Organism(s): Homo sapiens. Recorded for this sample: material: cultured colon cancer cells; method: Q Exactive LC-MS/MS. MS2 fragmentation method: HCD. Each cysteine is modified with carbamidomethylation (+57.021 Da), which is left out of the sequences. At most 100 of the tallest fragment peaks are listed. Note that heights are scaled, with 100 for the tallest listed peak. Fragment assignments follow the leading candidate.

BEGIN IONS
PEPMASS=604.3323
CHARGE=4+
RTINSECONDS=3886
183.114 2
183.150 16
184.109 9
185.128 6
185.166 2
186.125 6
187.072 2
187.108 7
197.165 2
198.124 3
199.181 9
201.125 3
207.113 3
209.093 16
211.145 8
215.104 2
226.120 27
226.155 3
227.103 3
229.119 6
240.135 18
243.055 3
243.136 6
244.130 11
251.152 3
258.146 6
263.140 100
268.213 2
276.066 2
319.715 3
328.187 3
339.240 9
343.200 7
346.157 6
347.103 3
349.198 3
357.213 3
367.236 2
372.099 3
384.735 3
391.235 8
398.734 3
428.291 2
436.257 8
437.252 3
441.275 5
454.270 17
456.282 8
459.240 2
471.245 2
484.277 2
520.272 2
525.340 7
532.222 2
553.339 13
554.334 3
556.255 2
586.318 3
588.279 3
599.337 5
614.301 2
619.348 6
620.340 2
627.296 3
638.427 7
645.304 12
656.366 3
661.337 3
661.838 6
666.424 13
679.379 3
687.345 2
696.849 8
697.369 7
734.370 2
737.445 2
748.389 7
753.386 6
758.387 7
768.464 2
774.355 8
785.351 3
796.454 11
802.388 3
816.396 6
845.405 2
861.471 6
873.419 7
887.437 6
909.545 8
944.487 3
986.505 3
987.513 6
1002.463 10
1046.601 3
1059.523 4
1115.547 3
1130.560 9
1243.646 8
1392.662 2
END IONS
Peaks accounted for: 263.14 = y2; 391.24 = y3; 520.27 = y4; 619.35 = y5; 748.39 = y6; 861.47 = y7; 1046.60 = y9; 661.34 = y11^2+; 1392.66 = y12; 696.85 = y12^2+; 753.39 = y13^2+; 244.13 = b2; 454.27 = b4; 349.20 = b6^2+; 796.45 = b7; 398.73 = b7^2+; 909.55 = b8; 599.34 = b16^3+; 226.12 = b2-H2O; 227.10 = b2-NH3; 436.26 = b4-H2O; 679.38 = b6-H2O; 768.46 = a7; 328.19 = int. DVI; 339.24 = int. KPL; 343.20 = int. KDV; 346.16 = int. CGK; 347.10 = int. ADC; 357.21 = int. LKD; 441.28 = int. DVII; 456.28 = int. LKDV; 459.24 = int. CGKI; 471.25 = int. IEVE; 553.34 = int. PLKDV; 666.42 = int. PLKDVI
Top hit: DKPLKDVIIADCGKIEVEKPF, probability 99%
Formula: C109H180N26O33S | Precursor mass error: +3.1 ppm | Backbone bonds with an ion: 14 of 20 | Protein match: Peptidyl-prolyl cis-trans isomerase B (PPIB, P23284) | Position in protein: 191-211 | Observed mass: 2413.300 Da | Order taken from the database: D1-K2, P3-L4, K5-D6, D11-C12, G13-K14, P20-F21